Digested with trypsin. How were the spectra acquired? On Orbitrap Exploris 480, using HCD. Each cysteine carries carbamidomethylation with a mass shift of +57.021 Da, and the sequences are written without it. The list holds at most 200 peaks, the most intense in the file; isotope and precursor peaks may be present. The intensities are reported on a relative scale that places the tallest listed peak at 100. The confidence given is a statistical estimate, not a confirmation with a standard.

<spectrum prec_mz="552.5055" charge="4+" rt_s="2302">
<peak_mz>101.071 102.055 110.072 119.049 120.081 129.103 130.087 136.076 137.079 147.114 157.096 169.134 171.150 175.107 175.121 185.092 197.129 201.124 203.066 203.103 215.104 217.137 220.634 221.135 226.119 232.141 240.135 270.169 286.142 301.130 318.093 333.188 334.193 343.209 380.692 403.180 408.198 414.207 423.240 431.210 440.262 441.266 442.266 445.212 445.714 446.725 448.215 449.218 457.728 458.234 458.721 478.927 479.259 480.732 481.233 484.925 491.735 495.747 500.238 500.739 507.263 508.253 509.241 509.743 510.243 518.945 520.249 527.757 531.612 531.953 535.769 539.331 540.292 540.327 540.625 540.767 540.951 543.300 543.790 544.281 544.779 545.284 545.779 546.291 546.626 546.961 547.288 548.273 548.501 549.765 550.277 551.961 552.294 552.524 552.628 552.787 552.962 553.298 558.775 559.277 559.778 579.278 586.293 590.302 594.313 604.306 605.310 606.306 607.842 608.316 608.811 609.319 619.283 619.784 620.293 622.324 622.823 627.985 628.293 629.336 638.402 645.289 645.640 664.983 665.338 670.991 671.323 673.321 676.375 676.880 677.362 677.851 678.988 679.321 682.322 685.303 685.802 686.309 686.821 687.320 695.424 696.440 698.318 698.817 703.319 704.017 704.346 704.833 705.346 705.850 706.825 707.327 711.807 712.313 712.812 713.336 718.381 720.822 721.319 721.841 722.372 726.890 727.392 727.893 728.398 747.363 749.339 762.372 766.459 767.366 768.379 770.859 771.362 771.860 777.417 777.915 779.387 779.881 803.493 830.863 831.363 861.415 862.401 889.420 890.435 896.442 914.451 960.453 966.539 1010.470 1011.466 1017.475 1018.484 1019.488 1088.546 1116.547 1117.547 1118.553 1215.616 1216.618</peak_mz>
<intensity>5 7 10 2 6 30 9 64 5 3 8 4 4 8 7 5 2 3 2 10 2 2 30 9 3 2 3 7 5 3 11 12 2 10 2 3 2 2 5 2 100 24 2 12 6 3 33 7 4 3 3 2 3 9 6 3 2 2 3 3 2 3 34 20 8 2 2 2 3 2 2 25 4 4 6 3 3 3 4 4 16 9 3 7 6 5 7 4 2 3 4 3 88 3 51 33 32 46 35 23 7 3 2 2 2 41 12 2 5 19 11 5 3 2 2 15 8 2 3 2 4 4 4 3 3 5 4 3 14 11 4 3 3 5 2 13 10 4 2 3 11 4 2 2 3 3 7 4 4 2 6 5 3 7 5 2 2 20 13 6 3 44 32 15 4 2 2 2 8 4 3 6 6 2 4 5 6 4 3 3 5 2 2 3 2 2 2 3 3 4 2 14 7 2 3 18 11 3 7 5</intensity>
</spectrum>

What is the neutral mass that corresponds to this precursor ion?
The calculation (m/z − 1.00728) × 4 returns 2205.993 Da.

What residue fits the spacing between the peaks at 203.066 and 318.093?
The gap equals 115.027 and corresponds to aspartate (D), which has a residue mass of 115.027.

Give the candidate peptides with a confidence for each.
SDDINKQHDTTNAYGVDTGR
How sure: very strong, 99%

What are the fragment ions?
Imm-Q at 101.071; Imm-H at 110.072; Imm-Y at 136.076; Imm-Y isotope at 137.079; y1 at 175.121; b2 at 203.066; y2 at 232.141; b3 at 318.093; y3 at 333.188; y3 isotope at 334.193; y4 at 448.215; y4 isotope at 449.218; y5 at 547.288; y6-18 at 586.293; y6 at 604.306; y6 isotope at 605.310; b11-18^2+ at 619.283; b11-18^2+ isotope at 619.784; b6 at 673.321; b12^2+ at 685.303; b12^2+ isotope at 685.802; b12^2+ 2nd isotope at 686.309; b13-17^2+ at 712.313; b13-17^2+ isotope at 712.812; b13^2+ at 720.822; b13^2+ isotope at 721.319; y7 at 767.366; b15^2+ at 830.863; b15^2+ isotope at 831.363

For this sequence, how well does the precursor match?
Taking 552.5044 as the calculated m/z, the error equals +1.9 ppm.

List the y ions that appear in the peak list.
y1, y2, y3, y4, y5, y6 and y7.

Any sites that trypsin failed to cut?
The count is 1, after K6.

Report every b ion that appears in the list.
b2, b3, b6, b12, b13 and b15.